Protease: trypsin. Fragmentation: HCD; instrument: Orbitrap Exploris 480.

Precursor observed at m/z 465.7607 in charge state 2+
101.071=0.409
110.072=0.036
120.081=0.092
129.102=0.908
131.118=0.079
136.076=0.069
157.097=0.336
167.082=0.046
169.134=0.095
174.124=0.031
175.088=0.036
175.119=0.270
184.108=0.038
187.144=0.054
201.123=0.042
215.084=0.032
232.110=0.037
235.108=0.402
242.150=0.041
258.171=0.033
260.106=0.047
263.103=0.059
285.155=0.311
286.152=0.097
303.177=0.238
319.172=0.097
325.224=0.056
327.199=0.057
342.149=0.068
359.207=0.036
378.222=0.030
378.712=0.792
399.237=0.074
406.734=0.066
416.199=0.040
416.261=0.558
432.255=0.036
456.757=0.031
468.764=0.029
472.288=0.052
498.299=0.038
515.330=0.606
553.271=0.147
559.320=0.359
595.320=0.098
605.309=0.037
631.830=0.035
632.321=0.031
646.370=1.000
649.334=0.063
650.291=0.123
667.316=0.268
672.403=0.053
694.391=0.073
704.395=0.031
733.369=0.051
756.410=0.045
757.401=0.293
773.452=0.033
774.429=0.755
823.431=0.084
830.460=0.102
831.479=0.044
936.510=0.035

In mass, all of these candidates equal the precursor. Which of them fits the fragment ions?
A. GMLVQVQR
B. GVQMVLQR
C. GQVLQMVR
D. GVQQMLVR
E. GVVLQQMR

B = GVQMVLQR.

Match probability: 0.90
Assigned peaks: 646.370 (y5), 129.102 (a2), 774.429 (y6), 515.330 (y4), 416.261 (y3), 101.071 (Imm-Q), 157.097 (b2), 285.155 (b3), 757.401 (y6-NH3), 175.119 (y1), 303.177 (y2), 286.152 (y2-NH3), 399.237 (y3-NH3), 260.106 (int(QM)), 756.410 (b7), 416.199 (b4), 498.299 (y4-NH3), 232.110 (int(QM-CO)), 258.171 (y4 2+), 456.757 (parent-H2O 2+)
Likely interfering peptide: LQTDLEVYKER/3 at m/z 465.25, with 242.150 (b2), 432.255 (y3), 595.320 (y4), 694.391 (y5), 823.431 (y6), 936.510 (y7)